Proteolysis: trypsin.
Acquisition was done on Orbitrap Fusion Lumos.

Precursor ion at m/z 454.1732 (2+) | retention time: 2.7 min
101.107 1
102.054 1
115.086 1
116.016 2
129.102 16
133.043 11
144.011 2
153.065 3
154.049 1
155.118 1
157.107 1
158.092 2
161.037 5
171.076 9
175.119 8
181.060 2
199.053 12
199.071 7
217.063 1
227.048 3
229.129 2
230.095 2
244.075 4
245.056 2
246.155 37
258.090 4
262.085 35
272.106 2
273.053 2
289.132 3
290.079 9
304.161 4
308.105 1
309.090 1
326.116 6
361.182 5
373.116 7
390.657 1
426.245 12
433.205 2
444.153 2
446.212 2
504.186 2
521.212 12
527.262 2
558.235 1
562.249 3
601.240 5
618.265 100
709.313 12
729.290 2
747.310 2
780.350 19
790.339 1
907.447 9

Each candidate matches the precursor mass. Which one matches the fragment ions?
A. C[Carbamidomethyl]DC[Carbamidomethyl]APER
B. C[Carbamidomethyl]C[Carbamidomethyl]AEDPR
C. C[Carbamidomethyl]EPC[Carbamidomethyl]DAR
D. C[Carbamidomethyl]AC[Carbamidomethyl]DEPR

The answer is C[Carbamidomethyl]EPC[Carbamidomethyl]DAR, option C. Looking at matched b and y ions, we get 3 for A, 2 for B, 7 for C and 2 for D.

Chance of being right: 99%
Fragment annotation:
102.054 → imm(E)
133.043 → a1+
157.107 → y1-H2O+
158.092 → y1-NH3+
175.119 → y1+
229.129 → y2-NH3+
230.095 → internal-PC[Carbamidomethyl]-CO
246.155 → y2+
258.090 → internal-PC[Carbamidomethyl]
262.085 → a2+
290.079 → b2+
361.182 → y3+
373.116 → internal-PC[Carbamidomethyl]D
444.153 → internal-PC[Carbamidomethyl]DA
504.186 → y4-NH3+
521.212 → y4+
601.240 → y5-NH3+
618.265 → y5+
729.290 → y6-H2O+
747.310 → y6+